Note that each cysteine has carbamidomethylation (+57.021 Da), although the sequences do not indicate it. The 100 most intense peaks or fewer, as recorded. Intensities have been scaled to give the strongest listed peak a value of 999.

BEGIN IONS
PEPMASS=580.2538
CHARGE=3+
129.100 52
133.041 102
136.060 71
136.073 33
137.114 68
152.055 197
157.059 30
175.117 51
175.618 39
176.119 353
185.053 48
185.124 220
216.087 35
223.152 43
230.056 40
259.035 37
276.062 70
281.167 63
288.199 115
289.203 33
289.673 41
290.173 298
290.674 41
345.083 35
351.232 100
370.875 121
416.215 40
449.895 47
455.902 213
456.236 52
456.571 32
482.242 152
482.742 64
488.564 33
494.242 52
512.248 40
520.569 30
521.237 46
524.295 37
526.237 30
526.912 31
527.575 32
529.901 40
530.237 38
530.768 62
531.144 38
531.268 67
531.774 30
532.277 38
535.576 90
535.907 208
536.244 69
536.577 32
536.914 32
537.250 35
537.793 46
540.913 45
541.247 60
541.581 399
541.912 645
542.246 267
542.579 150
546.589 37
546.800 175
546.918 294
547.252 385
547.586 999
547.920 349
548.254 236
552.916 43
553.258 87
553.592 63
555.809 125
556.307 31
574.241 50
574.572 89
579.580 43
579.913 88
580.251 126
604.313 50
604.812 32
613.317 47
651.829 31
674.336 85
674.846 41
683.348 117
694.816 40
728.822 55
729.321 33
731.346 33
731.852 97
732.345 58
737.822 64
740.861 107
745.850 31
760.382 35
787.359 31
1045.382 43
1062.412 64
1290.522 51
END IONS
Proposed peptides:
  CDS[Phospho]ADLR[Label:13C(6)15N(4)]HDIDR[Label:13C(6)15N(4)]R[Label:13C(6)15N(4)]: almost certain
Modified residues: phosphorylation on S3, a heavy SILAC label on R7, a heavy SILAC label on R12 and a heavy SILAC label on R13; Molecular formula: C45[13C]18H106N13[15N]12O27PS; Calculated mass: 1737.7396 Da; Error: -0.0 ppm; Backbone bonds with an ion: 7 of 12; From protein: Bcl-2-associated transcription factor 1 (BCLAF1, Q9NYF8); Position in protein: 688-700; Species: Homo sapiens; Observed mass: 1737.740 Da; Residues whose order the peaks leave open: C1-D2, S3-A4, L6-R7, H8-D9, I10-D11
Assignments:
a1: 133.041
y2 2+: 176.119
y1: 185.124
b2: 276.062
y4-H2O 2+: 281.167
y4 2+: 290.173
y4 2+ iso1: 290.674
b3-H3PO4: 345.083
y2: 351.232
y6 2+: 416.215
y11 3+: 488.564
b5-H3PO4: 531.144
int(DLR[Label:13C(6)15N(4)]H): 532.277
y8-H2O 2+: 546.800
precursor-H3PO4 3+: 547.586
precursor-H3PO4 3+ iso1: 547.920
precursor-H3PO4 3+ iso2: 548.254
y8 2+: 555.809
y8 2+ iso1: 556.307
precursor-H2O 3+: 574.241
precursor-NH3 3+: 574.572
precursor 3+: 580.251
y9-H2O 2+: 604.313
y9-H2O 2+ iso1: 604.812
y9 2+: 613.317
y11-H3PO4 2+: 683.348
b12-H3PO4 2+: 728.822
b12-H3PO4 2+ iso1: 729.321
y11 2+: 732.345
y12-H3PO4 2+: 740.861
b9-H3PO4: 1062.412
b11-H3PO4: 1290.522

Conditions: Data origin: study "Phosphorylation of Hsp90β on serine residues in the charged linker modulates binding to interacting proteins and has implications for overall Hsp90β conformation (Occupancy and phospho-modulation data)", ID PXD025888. Species of origin: Homo sapiens. Instrument of acquisition: Orbitrap Fusion.